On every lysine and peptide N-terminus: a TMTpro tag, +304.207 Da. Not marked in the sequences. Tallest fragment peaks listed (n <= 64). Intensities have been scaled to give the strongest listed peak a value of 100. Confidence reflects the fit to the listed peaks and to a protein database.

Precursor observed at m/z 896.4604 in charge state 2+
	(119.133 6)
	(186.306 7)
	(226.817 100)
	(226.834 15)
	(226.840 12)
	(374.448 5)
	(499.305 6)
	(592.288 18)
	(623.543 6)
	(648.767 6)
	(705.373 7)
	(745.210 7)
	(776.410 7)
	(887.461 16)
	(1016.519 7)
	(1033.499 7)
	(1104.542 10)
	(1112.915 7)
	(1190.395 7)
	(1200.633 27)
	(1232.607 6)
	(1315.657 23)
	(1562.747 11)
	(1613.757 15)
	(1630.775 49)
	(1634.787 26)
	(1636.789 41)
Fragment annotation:
592.288: b3
705.373: b4
776.410: b5
887.461: y8
1016.519: y9
1033.499: b7
1104.542: b8
1200.633: y11
1232.607: b9
1315.657: y12
Putative peptide: GDDLAEQAQALSNR
Assignment confidence: 0.99
Runners-up: nothing close
Mods: only the fixed ones; Matched intensity: 28%; Backbone bonds with an ion: 8 of 13; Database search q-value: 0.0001; Residues whose order the peaks leave open: G1-D2, A10-R14

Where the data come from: Proteins were digested with trypsin. These spectra were measured on Orbitrap Fusion Lumos.